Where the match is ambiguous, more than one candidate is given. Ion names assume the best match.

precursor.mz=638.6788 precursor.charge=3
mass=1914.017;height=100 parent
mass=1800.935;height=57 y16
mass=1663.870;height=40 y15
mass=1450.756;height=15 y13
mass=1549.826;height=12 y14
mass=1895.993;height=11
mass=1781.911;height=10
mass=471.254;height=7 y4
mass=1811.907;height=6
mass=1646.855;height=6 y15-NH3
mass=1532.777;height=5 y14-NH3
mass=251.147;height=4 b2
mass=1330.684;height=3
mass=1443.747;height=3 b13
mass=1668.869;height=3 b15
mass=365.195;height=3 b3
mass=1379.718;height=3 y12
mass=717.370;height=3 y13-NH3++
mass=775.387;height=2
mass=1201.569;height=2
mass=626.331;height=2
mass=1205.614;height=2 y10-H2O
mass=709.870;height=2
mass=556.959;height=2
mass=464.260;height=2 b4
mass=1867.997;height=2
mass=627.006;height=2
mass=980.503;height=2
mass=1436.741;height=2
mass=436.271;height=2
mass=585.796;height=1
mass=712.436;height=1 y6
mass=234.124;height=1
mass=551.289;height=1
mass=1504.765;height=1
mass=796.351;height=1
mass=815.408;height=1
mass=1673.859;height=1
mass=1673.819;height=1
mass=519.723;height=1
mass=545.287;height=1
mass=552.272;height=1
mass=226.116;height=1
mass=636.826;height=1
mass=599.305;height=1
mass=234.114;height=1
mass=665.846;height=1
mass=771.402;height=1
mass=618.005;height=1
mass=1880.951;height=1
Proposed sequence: IHNVAGVCHRDLKPQNL - 98%
PTMs: none; Elemental formula: C82H136N28O23S; Precursor neutral mass: 1913.015 Da; Stretches of unproven order: G6-D11, L12-K13, P14-Q15, N16-L17

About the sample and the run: The origin of the sample is Arabidopsis thaliana. Digestion was done with chymotrypsin.